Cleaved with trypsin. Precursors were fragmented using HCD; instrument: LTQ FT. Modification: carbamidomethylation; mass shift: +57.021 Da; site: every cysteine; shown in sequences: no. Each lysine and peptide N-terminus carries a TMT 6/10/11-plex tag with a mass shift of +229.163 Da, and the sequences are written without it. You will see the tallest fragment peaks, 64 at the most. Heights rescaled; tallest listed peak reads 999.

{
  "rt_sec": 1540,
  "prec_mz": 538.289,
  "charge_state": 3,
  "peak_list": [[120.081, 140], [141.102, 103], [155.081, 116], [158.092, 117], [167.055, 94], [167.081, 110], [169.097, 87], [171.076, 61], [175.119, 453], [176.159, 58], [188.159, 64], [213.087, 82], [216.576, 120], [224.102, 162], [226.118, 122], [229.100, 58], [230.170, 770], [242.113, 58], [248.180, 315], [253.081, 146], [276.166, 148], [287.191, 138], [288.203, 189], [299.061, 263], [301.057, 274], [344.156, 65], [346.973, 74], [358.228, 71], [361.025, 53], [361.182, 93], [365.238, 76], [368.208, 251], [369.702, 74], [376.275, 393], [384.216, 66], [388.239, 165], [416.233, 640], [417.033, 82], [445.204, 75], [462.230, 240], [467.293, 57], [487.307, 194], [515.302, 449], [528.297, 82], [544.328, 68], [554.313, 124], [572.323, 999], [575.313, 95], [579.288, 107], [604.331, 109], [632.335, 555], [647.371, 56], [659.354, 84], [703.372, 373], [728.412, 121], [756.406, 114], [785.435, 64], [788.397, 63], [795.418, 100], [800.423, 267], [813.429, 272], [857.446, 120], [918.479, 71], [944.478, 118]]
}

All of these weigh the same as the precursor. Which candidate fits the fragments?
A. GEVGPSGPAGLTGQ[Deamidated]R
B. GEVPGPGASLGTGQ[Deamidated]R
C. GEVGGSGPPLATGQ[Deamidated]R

A - GEVGPSGPAGLTGQ[Deamidated]R. Counting the matched b and y ions gives 15 for A, 8 for B and 7 for C.

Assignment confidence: confident, 98%
Explained peaks: b4 (572.323), tag ion (230.170), b2 (416.233), y6 (632.335), y1 (175.119), b3 (515.302), y7 (703.372), b7 (813.429), y8 (800.423), y4 (462.230), a3 (487.307), a2 (388.239), int GPS-H2O (224.102), b1 (287.191), b4-H2O (554.313), int GPA (226.118), a6 (728.412), y9 (857.446), y10 (944.478), y1-NH3 (158.092), int GP (155.081), b6 (756.406), int PA-CO (141.102), b7-H2O (795.418), y5 (575.313), y3 (361.182), int PA (169.097), y4-NH3 (445.204), a4 (544.328), y3-NH3 (344.156), a7 (785.435), int GPS (242.113)